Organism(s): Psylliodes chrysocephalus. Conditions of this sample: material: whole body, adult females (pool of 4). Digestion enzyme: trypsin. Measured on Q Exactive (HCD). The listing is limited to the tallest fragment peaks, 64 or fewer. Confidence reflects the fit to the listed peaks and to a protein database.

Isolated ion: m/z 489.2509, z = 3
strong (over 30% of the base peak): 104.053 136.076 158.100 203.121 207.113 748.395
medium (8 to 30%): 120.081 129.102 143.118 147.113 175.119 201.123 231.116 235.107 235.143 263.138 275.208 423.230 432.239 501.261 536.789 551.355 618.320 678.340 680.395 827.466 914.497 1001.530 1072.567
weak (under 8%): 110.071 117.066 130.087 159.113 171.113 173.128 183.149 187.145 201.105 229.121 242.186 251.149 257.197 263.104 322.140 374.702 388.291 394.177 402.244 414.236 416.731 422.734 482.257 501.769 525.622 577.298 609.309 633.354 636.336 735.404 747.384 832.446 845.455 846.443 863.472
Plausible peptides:
1. MVYASSFEYLKK | very strong, 99%
PTMs: none
Molecular formula: C69H104N14O19S
Monoisotopic mass: 1464.7323 Da
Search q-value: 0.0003
Protein match: ADF-H domain-containing protein (PSYICH_LOCUS6932, A0A9P0CVM0)
Taxon: Psylliodes chrysocephalus
Peak assignments: 147.113 = y(1), 275.208 = y(2), 388.291 = y(3), 551.355 = y(4), 680.395 = y(5), 827.466 = y(6), 414.236 = y(6)^2, 914.497 = y(7), 1001.530 = y(8), 1072.567 = y(9), 536.789 = y(9)^2, 618.320 = y(10)^2, 231.116 = b(2), 394.177 = b(3), 129.102 = y(1)-H2O, 130.087 = y(1)-NH3, 257.197 = y(2)-H2O, 609.309 = y(10)-H2O^2, 203.121 = a(2), 207.113 = internal-YA-CO, 235.107 = internal-YA, 235.143 = internal-VY-CO, 242.186 = internal-LK, 263.138 = internal-VY, 322.140 = internal-YAS, 104.053 = imm. M, 120.081 = imm. F, 136.076 = imm. Y